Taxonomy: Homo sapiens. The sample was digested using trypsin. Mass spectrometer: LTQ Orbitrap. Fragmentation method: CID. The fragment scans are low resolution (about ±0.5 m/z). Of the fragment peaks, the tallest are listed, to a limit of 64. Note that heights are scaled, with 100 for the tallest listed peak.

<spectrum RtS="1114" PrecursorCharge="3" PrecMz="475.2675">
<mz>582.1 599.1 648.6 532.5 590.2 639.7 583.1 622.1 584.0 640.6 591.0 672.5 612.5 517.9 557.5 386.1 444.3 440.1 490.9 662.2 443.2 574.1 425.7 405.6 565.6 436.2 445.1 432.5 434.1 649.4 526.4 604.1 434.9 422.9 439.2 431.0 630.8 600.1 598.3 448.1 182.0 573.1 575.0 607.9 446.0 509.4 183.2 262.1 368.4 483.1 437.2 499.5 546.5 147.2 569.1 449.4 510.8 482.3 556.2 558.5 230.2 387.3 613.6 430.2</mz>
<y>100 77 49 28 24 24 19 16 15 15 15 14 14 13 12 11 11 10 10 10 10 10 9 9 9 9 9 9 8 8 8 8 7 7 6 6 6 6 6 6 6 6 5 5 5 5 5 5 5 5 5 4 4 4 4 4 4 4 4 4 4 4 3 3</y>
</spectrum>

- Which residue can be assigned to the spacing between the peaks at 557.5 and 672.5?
  Taking the difference yields 115.0, in agreement with aspartate (D), residue mass 115.0.

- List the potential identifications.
  KVSEGNHDIALIK 0.99

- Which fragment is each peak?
  y(11)²⁺ (599.1) | y(12)²⁺ (648.6) | b(12)²⁺ or y(12)-H2O²⁺ (639.7) | y(6) (672.5) | y(5) (557.5) | y(4) or b(4) (444.3) | y(9)²⁺ or b(9)²⁺ (490.9) | y(7)²⁺ (405.6) | b(8)²⁺ (434.1) | b(10)²⁺ (526.4) | y(1) (147.2) | y(5)+i (558.5)

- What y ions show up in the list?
  y1, y5, y6, y7, y11 and y12.

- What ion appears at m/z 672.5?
  The identity of the m/z 672.5 peak is y(6): the last 6 residues (DIALIK), charge 1+.